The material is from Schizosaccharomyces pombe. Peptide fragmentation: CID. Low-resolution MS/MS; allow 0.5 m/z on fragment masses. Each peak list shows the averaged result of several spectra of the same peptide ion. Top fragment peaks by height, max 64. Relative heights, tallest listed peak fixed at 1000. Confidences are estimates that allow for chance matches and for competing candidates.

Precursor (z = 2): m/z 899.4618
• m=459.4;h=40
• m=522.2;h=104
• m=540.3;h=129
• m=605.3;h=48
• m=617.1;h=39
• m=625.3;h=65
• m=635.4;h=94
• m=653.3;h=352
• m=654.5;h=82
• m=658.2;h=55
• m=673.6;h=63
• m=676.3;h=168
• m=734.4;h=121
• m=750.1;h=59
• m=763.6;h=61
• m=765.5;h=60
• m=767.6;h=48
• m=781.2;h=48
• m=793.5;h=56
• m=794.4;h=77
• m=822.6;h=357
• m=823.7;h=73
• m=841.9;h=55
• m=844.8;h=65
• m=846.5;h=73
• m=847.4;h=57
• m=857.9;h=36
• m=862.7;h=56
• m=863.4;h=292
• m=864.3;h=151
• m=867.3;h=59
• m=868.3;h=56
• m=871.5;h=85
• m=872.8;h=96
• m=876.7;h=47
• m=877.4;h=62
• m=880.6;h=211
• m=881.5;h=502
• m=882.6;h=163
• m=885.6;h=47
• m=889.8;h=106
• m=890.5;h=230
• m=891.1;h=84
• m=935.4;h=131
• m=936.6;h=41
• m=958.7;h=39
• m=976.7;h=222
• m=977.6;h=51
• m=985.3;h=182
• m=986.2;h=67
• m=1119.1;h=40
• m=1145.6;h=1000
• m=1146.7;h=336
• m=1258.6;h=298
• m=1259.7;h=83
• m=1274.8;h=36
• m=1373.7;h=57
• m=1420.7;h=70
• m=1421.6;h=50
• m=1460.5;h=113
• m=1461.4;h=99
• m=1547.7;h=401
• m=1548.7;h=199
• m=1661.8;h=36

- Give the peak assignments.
  522.2 b5-H2O
540.3 b5
605.3 y7
625.3 a6
635.4 b6-H2O
653.3 b6
863.4 b8
864.3 b8+i
890.5 precursor-H2O^2
935.4 y10
936.6 y10+i
976.7 b9
977.6 b9+i
1145.6 y12
1146.7 y12+i
1258.6 y13
1259.7 y13+i
1373.7 y14
1420.7 b14
1421.6 b14+i
1547.7 y16
1548.7 y16+i

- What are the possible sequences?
  HLSSDIPIIGC[Carbamidomethyl]GGISSGK
Assignment confidence: near certain
Alternative assignments: -

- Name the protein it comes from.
  Dihydroorotate dehydrogenase (quinone), mitochondrial (ura3, P32747), residues 375 to 392.

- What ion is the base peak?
  The peak at m/z 1145.6 belongs to y12, i.e. the last 12 residues (PIIGCGGISSGK), charge 1+.

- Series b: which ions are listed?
  b5, b6, b8, b9 and b14.

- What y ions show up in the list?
  y7, y10, y12, y13, y14 and y16.